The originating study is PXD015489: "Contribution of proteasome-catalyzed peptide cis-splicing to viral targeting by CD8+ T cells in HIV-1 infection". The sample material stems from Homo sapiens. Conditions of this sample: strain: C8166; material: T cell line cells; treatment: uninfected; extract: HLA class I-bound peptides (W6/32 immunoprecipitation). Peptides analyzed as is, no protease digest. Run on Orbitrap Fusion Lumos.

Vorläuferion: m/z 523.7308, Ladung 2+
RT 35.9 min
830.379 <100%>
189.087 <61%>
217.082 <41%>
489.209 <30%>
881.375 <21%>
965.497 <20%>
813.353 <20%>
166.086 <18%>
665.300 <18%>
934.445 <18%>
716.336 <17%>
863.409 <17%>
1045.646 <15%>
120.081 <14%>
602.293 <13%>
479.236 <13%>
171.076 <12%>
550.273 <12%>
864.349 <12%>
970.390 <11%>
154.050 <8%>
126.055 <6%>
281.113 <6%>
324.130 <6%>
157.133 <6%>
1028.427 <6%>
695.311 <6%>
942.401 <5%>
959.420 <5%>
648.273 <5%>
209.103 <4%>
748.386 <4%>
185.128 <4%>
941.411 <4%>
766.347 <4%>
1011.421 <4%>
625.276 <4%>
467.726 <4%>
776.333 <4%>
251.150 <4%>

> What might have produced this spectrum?
SENNLHADF
Reliability: firm, 99%

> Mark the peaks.
830.379 is y(7); 189.087 is a(2); 217.082 is b(2); 489.209 is y(4); 881.375 is b(8); 813.353 is y(7)-NH3; 166.086 is y(1); 716.336 is y(6); 120.081 is F immonium; 602.293 is y(5); 479.236 is int NNLH; 864.349 is b(8)-NH3; 281.113 is y(2); 324.130 is int HAD; 695.311 is b(6); 942.401 is y(8)-NH3; 959.420 is y(8); 209.103 is int HA; 941.411 is y(8)-H2O; 766.347 is b(7); 251.150 is int LH
Looks chimeric with: IADMGHLKY [z=2] - 185.128 is b(2); 625.276 is b(6); 748.386 is y(6); 863.409 is y(7); 934.445 is y(8)